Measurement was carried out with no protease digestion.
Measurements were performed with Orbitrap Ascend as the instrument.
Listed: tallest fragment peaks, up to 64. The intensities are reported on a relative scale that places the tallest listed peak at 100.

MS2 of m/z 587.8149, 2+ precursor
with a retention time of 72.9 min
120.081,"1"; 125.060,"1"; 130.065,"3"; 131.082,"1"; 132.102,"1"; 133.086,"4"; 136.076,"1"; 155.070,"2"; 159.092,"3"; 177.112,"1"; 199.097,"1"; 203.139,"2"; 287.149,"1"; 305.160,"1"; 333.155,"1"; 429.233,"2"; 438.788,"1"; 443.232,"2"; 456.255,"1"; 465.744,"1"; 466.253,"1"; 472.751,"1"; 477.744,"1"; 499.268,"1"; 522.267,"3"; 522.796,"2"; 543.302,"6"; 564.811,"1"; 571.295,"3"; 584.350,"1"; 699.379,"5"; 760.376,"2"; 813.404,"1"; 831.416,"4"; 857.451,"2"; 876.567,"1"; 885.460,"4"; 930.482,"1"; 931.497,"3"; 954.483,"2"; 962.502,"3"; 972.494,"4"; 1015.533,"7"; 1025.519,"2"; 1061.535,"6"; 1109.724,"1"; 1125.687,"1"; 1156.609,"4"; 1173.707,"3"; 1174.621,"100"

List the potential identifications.
(ac)-AVSRKDWSAL
Confidence: near certain, 99%

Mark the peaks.
1174.621: precursor | 699.379: b6 | 885.460: b7 | 972.494: b8 | 159.092: W immonium | 962.502: y8 | 522.267: b9^2+ | 954.483: b8-H2O | 1025.519: b9-H2O | 443.232: b7^2+ | 203.139: y2 | 857.451: y7-H2O | 429.233: y7-H2O^2+ | 132.102: y1 | 472.751: y8-H2O^2+ | 477.744: b8-H2O^2+ | 584.350: b5 | 456.255: b4

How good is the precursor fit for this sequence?
Using the theoretical m/z of 587.8144, one obtains an error of +0.9 ppm.

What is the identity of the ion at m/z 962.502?
For m/z 962.502, the assignment is y8: the last 8 residues (SRKDWSAL), charge 1+.

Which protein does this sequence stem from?
Ladinin-1 (LAD1, O00515), residues 2 to 11.